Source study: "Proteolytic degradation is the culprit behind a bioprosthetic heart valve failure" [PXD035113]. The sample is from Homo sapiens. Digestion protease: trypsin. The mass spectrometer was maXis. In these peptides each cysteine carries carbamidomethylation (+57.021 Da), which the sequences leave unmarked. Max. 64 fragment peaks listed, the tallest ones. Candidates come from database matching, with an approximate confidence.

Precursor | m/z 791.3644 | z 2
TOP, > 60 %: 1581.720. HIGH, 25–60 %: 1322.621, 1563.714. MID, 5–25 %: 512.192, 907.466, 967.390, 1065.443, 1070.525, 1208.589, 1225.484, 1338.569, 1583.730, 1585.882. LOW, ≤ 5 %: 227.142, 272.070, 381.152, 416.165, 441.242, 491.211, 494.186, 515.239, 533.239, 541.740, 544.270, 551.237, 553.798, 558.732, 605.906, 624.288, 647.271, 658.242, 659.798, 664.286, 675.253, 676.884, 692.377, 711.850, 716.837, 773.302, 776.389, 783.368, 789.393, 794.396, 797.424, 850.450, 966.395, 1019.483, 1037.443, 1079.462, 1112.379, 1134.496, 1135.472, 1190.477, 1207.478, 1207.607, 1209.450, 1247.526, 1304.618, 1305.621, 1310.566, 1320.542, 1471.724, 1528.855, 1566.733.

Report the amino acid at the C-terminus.
Lysine, symbol K.

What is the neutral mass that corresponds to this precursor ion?
Taking the proton mass 1.00728 off the m/z and then multiplying by 2 gives 1580.714 Da.

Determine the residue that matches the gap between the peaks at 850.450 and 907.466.
Subtraction gives 57.016, which matches the residue mass of glycine (G) (57.021).

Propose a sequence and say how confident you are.
CVN[+0.9840]HYGGYLCLPK
Confidence in the match: 0.98
Other contenders: none in contention

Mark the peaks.
y7 (850.450), y8 (907.466), y9 (1070.525), y10 (1207.607), y11 (1322.621), b4 (512.192), b5 (675.253), b9 (1065.443), b10 (1225.484), b11 (1338.569), y2-NH3 (227.142), y6-NH3 (776.389), b4-H2O (494.186), b5-NH3 (658.242), b10-H2O (1207.478), b11-H2O (1320.542), a11 (1310.566), precursor (1581.720)

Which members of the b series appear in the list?
b4, b5, b9, b10 and b11.